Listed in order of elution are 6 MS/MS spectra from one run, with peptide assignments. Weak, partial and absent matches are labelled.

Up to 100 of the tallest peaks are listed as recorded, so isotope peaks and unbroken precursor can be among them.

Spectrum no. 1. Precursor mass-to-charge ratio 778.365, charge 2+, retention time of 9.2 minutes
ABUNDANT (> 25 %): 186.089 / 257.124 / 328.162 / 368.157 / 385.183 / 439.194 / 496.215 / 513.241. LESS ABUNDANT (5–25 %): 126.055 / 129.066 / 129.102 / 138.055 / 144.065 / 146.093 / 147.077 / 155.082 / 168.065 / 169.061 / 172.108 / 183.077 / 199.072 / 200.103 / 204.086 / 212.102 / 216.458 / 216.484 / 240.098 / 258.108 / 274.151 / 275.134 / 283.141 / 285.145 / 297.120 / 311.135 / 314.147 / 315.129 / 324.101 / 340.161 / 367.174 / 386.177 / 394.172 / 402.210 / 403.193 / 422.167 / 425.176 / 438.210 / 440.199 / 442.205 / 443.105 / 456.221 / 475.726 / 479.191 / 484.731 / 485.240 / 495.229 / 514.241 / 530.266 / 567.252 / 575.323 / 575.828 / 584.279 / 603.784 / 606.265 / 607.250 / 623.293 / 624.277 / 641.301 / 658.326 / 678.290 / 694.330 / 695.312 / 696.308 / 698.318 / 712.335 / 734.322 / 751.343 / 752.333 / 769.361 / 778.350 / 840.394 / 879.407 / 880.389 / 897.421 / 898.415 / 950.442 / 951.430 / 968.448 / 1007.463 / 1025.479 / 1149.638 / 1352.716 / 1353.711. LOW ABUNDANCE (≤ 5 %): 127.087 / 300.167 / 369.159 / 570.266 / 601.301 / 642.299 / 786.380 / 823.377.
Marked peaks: y2 +AG at 147.077, y3 +Q at 275.134, y5 +AG at 403.193, b2 +QA at 200.103, b3 +G at 257.124, b4 +Q at 385.183, b5 +A at 456.221, b6 +G at 513.241, b7 +Q at 641.301, b8 +A at 712.335, b9 +G at 769.361, b10 +Q at 897.421, b11 +A at 968.448, b12 +G at 1025.479, y2-H2O at 129.066, y3-NH3 at 258.108, y4-H2O at 314.147, y4-NH3 at 315.129, b2-NH3 at 183.077, b3-NH3 at 240.098, b4-H2O at 367.174, b4-NH3 at 368.157, b5-H2O at 438.210, b5-NH3 at 439.194, b6-H2O at 495.229, b6-NH3 at 496.215, b7-H2O at 623.293, b7-NH3 at 624.277, b8-H2O at 694.330, b8-NH3 at 695.312, b9-H2O at 751.343, b9-NH3 at 752.333, b10-H2O at 879.407, b10-NH3 at 880.389, b11-H2O at 950.442, b11-NH3 at 951.430, b12-H2O at 1007.463, a2 at 172.108, GQ internal at 186.089, AGQA internal at 328.162, b4-NH3 13C at 369.159, b5-NH3 13C at 440.199, b6 13C at 514.241, b7 13C at 642.299
Ranking:
1. QAGQAGQAGQAGQAGQAG | 99%
Formula: C60H98N24O25
Calculated monoisotopic mass: 1554.7135 Da
Matched intensity: 60%
Protein match: Uncharacterized protein (HERILL_LOCUS3987, A0A7R8YPZ6)
Organism: Hermetia illucens

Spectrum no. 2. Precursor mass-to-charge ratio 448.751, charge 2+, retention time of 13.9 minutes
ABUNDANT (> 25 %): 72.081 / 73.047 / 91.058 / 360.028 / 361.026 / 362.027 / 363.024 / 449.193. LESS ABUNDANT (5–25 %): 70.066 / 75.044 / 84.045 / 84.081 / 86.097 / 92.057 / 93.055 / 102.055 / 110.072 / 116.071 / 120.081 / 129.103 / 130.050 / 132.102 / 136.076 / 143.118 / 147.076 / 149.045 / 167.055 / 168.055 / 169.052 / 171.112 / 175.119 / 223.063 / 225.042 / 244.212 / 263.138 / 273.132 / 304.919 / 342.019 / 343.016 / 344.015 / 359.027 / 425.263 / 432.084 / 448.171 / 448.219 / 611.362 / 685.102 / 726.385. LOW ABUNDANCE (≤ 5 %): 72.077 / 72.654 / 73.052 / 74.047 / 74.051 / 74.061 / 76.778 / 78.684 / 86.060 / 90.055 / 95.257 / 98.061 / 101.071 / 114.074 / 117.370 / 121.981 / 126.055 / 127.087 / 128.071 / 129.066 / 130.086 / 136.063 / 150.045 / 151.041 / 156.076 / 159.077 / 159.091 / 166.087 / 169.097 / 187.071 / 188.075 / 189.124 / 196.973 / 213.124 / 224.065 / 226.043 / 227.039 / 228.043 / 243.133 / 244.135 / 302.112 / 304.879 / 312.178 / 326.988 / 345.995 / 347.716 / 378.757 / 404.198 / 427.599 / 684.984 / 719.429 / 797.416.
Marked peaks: y1 +R at 175.119, y2 +H at 312.178, y3 +L at 425.263, y5 +SV at 611.362, y6 +D at 726.385, y7 +A at 797.416, b2 +VA at 171.112, a2 at 143.118, imm(V) at 72.081, imm(L/I) at 86.097, imm(H) at 110.072
Ranking:
1. VADSVLHR | 65%
2. anything else | 35%

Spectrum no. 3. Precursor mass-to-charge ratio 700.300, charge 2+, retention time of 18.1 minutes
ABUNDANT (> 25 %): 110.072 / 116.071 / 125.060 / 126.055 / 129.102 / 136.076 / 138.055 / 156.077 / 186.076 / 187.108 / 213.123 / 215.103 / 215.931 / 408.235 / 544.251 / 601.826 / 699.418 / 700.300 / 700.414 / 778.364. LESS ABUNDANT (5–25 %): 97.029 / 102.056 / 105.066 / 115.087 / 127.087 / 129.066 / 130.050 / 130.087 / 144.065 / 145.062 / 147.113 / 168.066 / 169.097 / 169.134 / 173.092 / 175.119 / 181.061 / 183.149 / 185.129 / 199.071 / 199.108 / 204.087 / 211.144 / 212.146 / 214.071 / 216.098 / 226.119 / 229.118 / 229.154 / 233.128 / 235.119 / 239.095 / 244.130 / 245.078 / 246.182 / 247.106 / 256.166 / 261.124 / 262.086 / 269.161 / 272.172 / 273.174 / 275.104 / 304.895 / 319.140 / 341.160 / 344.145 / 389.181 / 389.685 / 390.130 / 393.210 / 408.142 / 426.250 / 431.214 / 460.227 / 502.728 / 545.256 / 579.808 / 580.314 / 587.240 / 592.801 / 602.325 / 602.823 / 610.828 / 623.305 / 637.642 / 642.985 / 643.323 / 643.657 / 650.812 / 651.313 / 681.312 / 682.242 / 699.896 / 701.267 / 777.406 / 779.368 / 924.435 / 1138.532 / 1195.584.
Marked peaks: y1 +H at 156.077, y2 +Y at 319.140, y4 +PQ at 544.251, y5 +H at 681.312, y5^2 at 341.160, y6 +P at 778.364, y6^2 at 389.685, b2 +VD at 215.103, b3 +E at 344.145, a2 at 187.108, precursor^2 at 700.300, PQY internal at 389.181, DEY-H2O internal at 390.130, DEY internal at 408.142, imm(E) at 102.056, imm(H) at 110.072, imm(Y) at 136.076, y4 13C at 545.256, y6 13C at 779.368
Ranking:
1. VDEYDPHPQYH | 98%
Formula: C63H82N16O21
Calculated monoisotopic mass: 1398.5840 Da
Matched intensity: 30%
Protein match: Cuticle protein (HERILL_LOCUS7066, A0A7R8UP11)
Organism: Hermetia illucens

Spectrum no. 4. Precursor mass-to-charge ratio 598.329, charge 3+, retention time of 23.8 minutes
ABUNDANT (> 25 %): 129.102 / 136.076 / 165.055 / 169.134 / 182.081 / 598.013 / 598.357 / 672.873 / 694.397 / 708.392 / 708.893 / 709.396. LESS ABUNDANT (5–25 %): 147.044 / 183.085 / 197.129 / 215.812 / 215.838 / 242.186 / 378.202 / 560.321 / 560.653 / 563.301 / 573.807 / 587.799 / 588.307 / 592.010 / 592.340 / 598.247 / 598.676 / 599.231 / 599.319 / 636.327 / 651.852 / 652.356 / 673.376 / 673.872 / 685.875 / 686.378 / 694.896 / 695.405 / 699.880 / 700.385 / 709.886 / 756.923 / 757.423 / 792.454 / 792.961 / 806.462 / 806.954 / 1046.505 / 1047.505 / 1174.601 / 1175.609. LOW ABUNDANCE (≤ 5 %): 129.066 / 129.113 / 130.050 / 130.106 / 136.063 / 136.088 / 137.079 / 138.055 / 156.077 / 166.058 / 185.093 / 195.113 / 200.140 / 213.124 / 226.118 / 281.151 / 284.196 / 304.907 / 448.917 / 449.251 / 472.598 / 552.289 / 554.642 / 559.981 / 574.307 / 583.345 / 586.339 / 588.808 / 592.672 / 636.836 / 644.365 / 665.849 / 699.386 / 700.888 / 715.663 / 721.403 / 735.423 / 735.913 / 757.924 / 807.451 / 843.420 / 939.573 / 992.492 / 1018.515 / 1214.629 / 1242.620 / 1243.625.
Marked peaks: y1 +Y at 182.081, y2 +V at 281.151, y3 +P at 378.202, y10 at 1018.515, b2 +LK at 242.186, b12^2 at 644.365, b13^2 +G at 672.873, b14^2 +A at 708.392, b15^2 +P at 756.923, b16^2 +V at 806.462, b14-H2O^2 at 699.386, b14-NH3^2 at 699.880, GAP internal at 226.118, imm(R) at 129.113, imm(Y) at 136.076, imm(Y) 13C at 137.079, y1 13C at 183.085, b13^2 13C at 673.376, b13^2 13C2 at 673.872, b14-NH3^2 13C at 700.385, b14-NH3^2 13C2 at 700.888, b14^2 13C at 708.893, b14^2 13C2 at 709.396, b15^2 13C at 757.423, b15^2 13C2 at 757.924
Ranking:
1. LKKGNYAERVGAGAPVY | 90%
Formula: C81H129N23O23
Calculated monoisotopic mass: 1791.9632 Da
Matched intensity: 42%

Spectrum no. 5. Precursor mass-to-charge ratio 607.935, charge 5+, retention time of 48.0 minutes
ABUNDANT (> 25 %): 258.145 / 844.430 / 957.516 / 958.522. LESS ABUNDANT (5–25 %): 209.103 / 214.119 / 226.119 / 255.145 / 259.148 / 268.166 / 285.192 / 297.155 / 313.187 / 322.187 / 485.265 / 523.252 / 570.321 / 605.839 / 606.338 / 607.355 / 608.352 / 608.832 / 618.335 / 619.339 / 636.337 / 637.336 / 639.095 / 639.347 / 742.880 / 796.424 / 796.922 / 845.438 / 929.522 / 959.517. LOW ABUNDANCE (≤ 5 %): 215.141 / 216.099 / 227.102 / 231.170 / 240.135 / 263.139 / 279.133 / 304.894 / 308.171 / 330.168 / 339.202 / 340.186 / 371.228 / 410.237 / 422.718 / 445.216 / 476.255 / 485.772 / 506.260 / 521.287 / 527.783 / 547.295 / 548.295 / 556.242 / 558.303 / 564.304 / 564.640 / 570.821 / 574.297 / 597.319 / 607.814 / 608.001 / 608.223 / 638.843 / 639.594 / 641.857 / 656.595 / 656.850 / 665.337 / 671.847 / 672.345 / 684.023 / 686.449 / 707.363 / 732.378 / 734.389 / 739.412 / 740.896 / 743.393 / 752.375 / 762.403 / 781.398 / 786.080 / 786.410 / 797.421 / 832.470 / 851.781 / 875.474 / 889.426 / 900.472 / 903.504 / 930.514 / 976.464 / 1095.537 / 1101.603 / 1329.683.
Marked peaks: nothing assigned
Ranking: no reliable match

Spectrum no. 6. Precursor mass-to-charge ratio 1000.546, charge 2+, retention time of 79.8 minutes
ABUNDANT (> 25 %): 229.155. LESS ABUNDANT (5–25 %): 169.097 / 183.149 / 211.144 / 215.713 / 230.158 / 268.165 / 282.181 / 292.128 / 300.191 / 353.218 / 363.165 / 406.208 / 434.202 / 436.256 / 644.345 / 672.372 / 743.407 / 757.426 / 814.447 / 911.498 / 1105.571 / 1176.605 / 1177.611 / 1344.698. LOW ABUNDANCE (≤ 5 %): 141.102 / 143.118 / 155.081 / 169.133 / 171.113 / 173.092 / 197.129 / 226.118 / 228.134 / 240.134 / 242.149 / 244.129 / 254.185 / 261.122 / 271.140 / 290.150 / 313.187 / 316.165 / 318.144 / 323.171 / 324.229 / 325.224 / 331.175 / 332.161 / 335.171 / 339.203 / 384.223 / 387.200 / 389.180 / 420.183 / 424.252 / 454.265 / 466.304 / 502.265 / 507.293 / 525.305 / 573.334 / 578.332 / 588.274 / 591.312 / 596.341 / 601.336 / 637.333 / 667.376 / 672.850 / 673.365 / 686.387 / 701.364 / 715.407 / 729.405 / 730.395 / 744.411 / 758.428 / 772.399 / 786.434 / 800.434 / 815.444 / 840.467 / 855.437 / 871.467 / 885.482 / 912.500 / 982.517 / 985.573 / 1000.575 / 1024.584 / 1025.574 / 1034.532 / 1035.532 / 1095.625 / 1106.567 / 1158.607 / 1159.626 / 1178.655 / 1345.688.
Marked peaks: y2 +PL at 229.155, y3 +A at 300.191, b3 +AGY at 292.128, b4 +A at 363.165, b5 +A at 434.202, b7 +PL at 644.345, b8 +L at 757.426, b9 +G at 814.447, b10 +G at 871.467, b11 +Y at 1034.532, b12 +A at 1105.571, b13 +A at 1176.605, b15 +PA at 1344.698, y2-H2O at 211.144, y3-H2O at 282.181, y4-H2O at 353.218, y5-H2O at 454.265, y6-H2O at 525.305, b13-H2O at 1158.607, a4 at 335.171, a5 at 406.208, AP-CO internal at 141.102, LG-CO internal at 143.118, AT-H2O internal at 155.081, AP internal at 169.097, LG internal at 171.113, AT internal at 173.092, ATA-H2O internal at 226.118, LGG internal at 228.134, AAP internal at 240.134, ATA internal at 244.129, PLL internal at 324.229, PLLGGY internal at 601.336, y2 13C at 230.158, b8 13C at 758.428, b9 13C at 815.444, b11 13C at 1035.532, b12 13C at 1106.567, b13 13C at 1177.611
Ranking:
1. AGYAAPLLGGYAAPAIATAAPL | 99%
Formula: C94H146N22O26
Calculated monoisotopic mass: 1999.0779 Da
Matched intensity: 60%

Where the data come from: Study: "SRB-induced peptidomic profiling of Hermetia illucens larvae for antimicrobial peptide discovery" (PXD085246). Sample organism: Hermetia illucens. No protease was added before measurement. Mass spectrometer: Q Exactive HF-X. Fragmentation method: HCD.